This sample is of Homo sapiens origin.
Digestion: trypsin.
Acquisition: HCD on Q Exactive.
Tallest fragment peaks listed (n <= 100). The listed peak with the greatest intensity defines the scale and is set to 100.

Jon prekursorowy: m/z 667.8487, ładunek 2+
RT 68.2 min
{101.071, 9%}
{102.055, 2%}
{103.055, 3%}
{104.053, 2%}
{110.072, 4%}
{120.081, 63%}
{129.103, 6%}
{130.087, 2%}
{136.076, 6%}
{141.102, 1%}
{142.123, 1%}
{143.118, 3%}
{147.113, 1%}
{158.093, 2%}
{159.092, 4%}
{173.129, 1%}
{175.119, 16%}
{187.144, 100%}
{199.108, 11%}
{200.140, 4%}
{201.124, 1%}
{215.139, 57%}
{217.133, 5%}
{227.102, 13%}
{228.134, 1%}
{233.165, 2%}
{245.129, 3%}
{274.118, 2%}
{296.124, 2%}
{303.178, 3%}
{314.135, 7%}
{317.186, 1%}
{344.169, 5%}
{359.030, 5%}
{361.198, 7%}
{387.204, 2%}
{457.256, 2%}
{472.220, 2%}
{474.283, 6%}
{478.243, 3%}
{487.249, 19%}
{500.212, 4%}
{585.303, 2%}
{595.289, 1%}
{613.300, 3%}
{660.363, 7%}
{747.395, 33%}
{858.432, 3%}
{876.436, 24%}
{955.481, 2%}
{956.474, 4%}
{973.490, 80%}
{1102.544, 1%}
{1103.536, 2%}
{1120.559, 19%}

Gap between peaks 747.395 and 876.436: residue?
The peaks are 129.041 apart, matching glutamate (E) with residue mass 129.043.

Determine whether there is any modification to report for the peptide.
None.

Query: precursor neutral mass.
With 1.00728 as the proton mass, (m/z − 1.00728) × 2 = 1333.683 Da.

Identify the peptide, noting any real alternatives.
TLFPESWLWR (very high)

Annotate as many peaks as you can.
ion	m/z
y1 +R	175.119
y2 +W	361.198
y3 +L	474.283
y4 +W	660.363
y5 +S	747.395
y6 +E	876.436
y7 +P	973.490
y7²⁺	487.249
y8 +F	1120.559
b2 +TL	215.139
y1-NH3	158.093
y2-NH3	344.169
y3-NH3	457.256
y6-H2O	858.432
y7-H2O	955.481
y7-H2O²⁺	478.243
y8-H2O	1102.544
y8-NH3	1103.536
a2	187.144
int PE-CO	199.108
int FP-CO	217.133
int PE	227.102
int FP	245.129
int SW	274.118
int PES-H2O	296.124
int PES	314.135
int SWL	387.204
int PESW	500.212
int PESWL	613.300
imm E	102.055
imm F	120.081
imm W	159.092